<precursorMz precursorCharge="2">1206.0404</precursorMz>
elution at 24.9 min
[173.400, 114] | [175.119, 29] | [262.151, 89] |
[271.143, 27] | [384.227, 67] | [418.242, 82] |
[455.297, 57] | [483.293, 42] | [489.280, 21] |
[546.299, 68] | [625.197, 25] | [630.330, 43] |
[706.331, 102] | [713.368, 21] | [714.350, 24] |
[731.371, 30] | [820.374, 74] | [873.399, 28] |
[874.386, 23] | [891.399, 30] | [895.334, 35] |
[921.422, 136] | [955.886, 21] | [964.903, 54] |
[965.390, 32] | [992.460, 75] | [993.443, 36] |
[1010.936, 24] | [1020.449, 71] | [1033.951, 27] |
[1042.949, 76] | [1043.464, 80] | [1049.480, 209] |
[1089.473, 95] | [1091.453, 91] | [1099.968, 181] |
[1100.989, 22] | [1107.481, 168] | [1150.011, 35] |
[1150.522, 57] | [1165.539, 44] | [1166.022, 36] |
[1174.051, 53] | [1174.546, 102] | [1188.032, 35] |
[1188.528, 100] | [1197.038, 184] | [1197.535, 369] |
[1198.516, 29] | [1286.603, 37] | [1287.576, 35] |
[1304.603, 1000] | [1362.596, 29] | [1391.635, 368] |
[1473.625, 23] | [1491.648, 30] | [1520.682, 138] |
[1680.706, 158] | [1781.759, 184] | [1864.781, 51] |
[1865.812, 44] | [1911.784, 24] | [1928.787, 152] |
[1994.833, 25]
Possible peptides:
#1 LVNGVM(+15.99)TC(+57.02)ESPGTGATNC(+57.02)GAGVSR: 99%
Monoisotopic mass: 2410.0675 Da
Explained intensity: 87%
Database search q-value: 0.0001
Organism: Ferrimicrobium acidiphilum
Order not shown by the fragments: L1-V2, P11-G12, G21-V22
Explained peaks:
175.119  y1
262.151  y2
271.143  internal-VNG
384.227  b4
418.242  y4
455.297  a5
483.293  b5
489.280  y5
546.299  y6
630.330  b6
706.331  y7
713.368  b7-H2O
714.350  b7-NH3
731.371  b7
820.374  y8
873.399  b8-H2O
874.386  b8-NH3
891.399  b8
921.422  y9
955.886  y19-H2O 2+
964.903  y19 2+
992.460  y10
1020.449  b9
1033.951  y21-H2O 2+
1042.949  y21 2+
1049.480  y11
1089.473  b10-H2O
1091.453  y22-NH3 2+
1099.968  y22 2+
1107.481  b10
1150.522  y12
1174.051  precursor-CH4SO 2+
1174.546  precursor-CH4SO 2+ isotope
1197.038  precursor-H2O 2+
1197.535  precursor-NH3 2+
1286.603  y14-H2O
1287.576  y14-NH3
1304.603  y14
1362.596  b13
1391.635  y15
1473.625  b15-NH3
1520.682  y16
1680.706  y17
1781.759  y18
1864.781  y19-CH4SO
1911.784  y19-NH3
1928.787  y19

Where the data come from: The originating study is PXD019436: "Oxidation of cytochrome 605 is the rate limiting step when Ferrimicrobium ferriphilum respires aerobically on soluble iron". This sample is of Ferrimicrobium acidiphilum DSM 19497 origin. Recorded for this sample: run type: fraction series; strain: DSM 19497; material: cells; fraction: basic reverse phase fraction 09. The peptides result from digestion with trypsin. MS2 spectra: HCD, acquired on Orbitrap Fusion.